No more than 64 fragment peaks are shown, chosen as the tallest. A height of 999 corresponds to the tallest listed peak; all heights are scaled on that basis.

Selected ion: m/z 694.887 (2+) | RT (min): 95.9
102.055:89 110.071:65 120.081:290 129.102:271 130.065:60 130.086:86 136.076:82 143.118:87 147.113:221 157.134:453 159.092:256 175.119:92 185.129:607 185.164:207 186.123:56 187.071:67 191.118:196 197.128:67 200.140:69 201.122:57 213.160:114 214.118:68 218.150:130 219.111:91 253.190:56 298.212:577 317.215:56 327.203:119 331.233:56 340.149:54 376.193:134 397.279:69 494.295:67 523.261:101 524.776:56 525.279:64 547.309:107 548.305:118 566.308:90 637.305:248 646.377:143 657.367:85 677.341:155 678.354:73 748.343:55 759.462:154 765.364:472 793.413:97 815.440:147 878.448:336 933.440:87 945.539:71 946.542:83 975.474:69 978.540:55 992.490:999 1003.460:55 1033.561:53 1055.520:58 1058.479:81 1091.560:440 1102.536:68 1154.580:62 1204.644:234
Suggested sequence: AILVNLQNFGSGR [very high]
Formula: C61H101N19O18 | Calculated monoisotopic mass: 1387.7572 Da | Cleavages seen: 9 of 12 | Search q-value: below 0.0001 | Observed mass: 1387.759 Da
Fragment assignments:
- imm. F, 120.081
- a2, 157.134
- y1, 175.119
- b2, 185.129
- LV-CO internal, 185.164
- VN-CO internal, 186.123
- LV internal, 213.160
- VN internal, 214.118
- b3, 298.212
- LVN internal, 327.203
- y4, 376.193
- b4, 397.279
- b5-NH3, 494.295
- y5, 523.261
- y6, 637.305
- y7-NH3, 748.343
- y7, 765.364
- y8, 878.448
- y9, 992.490
- y10, 1091.560
- y11, 1204.644
Further peaks fit a co-eluting peptide: AFENSSPSNNSWLVTEGIK/3 at m/z 694.00, with y1 147.113, b2 219.111, y3 317.215, y5 547.309, y6 646.377, y7 759.462, y8 945.539

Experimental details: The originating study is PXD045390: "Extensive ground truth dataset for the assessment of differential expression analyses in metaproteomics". Proteins were subjected to digestion with trypsin. Fragmentation: HCD; instrument: Orbitrap Exploris 480.